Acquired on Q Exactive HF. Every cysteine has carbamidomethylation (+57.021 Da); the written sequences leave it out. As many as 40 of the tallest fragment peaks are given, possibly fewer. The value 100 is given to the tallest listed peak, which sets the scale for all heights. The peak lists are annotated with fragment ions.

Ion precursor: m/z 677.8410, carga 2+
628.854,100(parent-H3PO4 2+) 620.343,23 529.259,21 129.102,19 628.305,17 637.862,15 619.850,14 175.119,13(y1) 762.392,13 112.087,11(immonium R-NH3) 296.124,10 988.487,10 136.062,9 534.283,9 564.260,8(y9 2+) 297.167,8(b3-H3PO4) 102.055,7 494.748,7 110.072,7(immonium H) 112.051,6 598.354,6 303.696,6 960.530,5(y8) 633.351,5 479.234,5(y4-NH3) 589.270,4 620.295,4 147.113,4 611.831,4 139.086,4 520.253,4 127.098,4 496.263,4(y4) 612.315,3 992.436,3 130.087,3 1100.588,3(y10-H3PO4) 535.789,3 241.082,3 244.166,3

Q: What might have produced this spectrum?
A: {"RAS(+79.97)HTLLPSHR": 0.95}